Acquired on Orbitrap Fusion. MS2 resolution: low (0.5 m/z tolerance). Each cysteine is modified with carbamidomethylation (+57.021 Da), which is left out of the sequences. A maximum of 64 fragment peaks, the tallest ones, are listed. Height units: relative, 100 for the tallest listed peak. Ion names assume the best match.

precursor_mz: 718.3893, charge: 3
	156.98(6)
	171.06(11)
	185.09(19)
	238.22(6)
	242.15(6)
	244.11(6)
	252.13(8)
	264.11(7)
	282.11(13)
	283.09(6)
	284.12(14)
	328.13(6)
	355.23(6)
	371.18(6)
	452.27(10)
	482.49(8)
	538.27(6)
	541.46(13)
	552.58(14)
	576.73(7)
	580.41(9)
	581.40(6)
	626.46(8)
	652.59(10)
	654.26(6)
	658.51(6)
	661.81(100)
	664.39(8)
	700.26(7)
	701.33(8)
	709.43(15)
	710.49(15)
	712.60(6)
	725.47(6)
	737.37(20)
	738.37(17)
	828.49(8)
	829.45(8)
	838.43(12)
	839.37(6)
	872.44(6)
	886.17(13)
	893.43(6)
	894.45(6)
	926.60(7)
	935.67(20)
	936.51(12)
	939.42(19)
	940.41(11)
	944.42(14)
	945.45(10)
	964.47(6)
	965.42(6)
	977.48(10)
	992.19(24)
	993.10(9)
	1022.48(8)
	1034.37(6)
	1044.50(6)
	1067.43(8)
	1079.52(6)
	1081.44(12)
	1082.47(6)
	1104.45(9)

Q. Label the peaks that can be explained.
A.
mz,ion
185.09,y1 +R(+10)
282.11,y2 +P
452.27,y4 +GI
709.43,y6 +EQ
838.43,y7 +E
939.42,y8 +T
538.27,y9²⁺ +K(+8)
828.49,y14²⁺
886.17,y15²⁺ +D
935.67,y16²⁺ +V
992.19,y17²⁺ +L
661.81,y17³⁺
171.06,b2 +GL
284.12,b3 +L
664.39,b6 +VDR(+10)
977.48,b9 +PSE
658.51,b12²⁺ +TK(+8)T
264.11,y2-H2O
580.41,y5 or y10-NH3²⁺
839.37,y7 isotope
940.41,y8 isotope

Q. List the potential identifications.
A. GLLVDR(+10)PSETK(+8)TEEQGIPR(+10) (confidence 0.99)